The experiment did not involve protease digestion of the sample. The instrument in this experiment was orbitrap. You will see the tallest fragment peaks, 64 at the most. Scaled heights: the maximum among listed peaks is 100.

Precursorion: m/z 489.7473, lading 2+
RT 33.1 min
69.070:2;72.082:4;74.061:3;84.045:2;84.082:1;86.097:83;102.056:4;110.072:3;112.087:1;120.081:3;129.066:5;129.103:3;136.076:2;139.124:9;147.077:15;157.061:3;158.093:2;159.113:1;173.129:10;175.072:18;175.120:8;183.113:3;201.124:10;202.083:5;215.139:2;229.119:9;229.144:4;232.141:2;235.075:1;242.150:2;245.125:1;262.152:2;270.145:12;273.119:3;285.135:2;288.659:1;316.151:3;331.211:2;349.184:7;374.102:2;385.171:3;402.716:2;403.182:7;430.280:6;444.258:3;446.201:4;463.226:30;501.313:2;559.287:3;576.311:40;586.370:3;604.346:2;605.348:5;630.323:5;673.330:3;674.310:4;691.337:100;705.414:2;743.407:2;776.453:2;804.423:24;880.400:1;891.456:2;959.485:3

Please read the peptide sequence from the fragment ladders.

At charge 2+, a precursor m/z of 489.7473 gives a neutral mass of 977.480 Da.

y ladder from the C-terminus, baseline water + proton = 19.018:
y1 175.120: +156.102 = R
y2 262.152: +87.032 = S
y3 349.184: +87.032 = S
y4 463.226: +114.042 = N
y5 576.311: +113.085 = L/I
y6 691.337: +115.026 = D
y7 804.423: +113.086 = L/I
y8 891.456: +87.033 = S
End of the y ladder to MH+: 87.03 = S

b ions read from the N-terminal end; the starting point is a proton (1.007):
b2 175.072: +174.065 = tentatively A + C, or S + S, order unknown
b4 403.182: +228.110 = tentatively D + L/I, or E + V, or M + P, order unknown

So the match is SSIDINSSR, and its mass works out to 977.478 Da. The steps do not tell L from I, so the letters chosen there are not shown by the ladders.

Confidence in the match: 0.99
Fragment matches:
  86.097 immonium L/I
  112.087 immonium R-NH3
  147.077 a2
  157.061 b2-H2O
  158.093 y1-NH3
  173.129 internal SI-CO
  175.072 b2
  175.120 y1
  183.113 internal SI-H2O
  201.124 internal SI
  202.083 internal NS
  229.119 internal ID
  245.125 y2-NH3
  262.152 y2
  270.145 b3-H2O
  288.659 y5^2
  316.151 internal SID
  349.184 y3
  385.171 b4-H2O
  402.716 y7^2
  403.182 b4
  446.201 y4-NH3
  463.226 y4
  559.287 y5-NH3
  576.311 y5
  673.330 y6-H2O
  674.310 y6-NH3
  691.337 y6
  804.423 y7
  891.456 y8